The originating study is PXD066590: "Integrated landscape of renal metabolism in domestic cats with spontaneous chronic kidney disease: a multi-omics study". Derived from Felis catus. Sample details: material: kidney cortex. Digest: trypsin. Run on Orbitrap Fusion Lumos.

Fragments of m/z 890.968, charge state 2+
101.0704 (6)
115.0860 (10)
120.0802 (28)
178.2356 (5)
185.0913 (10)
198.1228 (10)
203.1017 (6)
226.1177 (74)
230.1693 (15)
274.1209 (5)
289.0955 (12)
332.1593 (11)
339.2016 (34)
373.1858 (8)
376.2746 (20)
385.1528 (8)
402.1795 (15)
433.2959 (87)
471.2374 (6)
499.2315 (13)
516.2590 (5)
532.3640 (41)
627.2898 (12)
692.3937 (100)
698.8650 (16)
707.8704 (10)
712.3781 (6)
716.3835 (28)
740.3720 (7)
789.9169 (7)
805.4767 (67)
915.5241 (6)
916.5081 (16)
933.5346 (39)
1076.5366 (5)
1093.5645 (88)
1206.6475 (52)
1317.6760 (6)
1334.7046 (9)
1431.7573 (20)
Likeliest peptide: TTFPQLC[+57.0215]QLC[+57.0215]VGK[+229.1629]
Certainty: firm
Modified residues: carbamidomethylation on C7, carbamidomethylation on C10 and a TMT 6/10/11-plex tag on K13
Elemental formula: C75[13C]4H130N19[15N]O22S2
Calculated monoisotopic mass: 1779.9215 Da
Intensity explained: 93%
Backbone bonds with an ion: 11 of 12
Organism: Felis catus
Residues the ladder does not order: none
Peak annotations:
  376.2746 y1+ +K[+229.1629]
  433.2959 y2+ +G
  532.3640 y3+ +V
  692.3937 y4+ +C[+57.0215]
  805.4767 y5+ +L
  933.5346 y6+ +Q
  1093.5645 y7+ +C[+57.0215]
  1206.6475 y8+ +L
  1334.7046 y9+ +Q
  1431.7573 y10+ +P
  716.3835 y10++
  789.9169 y11++ +F
  203.1017 b2+ +TT
  916.5081 y6-NH3+
  1076.5366 y7-NH3+
  1317.6760 y9-NH3+
  707.8704 y10-NH3++
  185.0913 b2-H2O+
  332.1593 b3-H2O+
  198.1228 internal PQ-CO
  226.1177 internal PQ
  274.1209 internal LC[+57.0215]
  289.0955 internal C[+57.0215]Q
  339.2016 internal PQL
  373.1858 internal FPQ
  402.1795 internal QLC[+57.0215]
  499.2315 internal PQLC[+57.0215]
  627.2898 internal PQLC[+57.0215]Q
  740.3720 internal PQLC[+57.0215]QL
  101.0704 immonium Q
  120.0802 immonium F
  230.1693 cleaved tag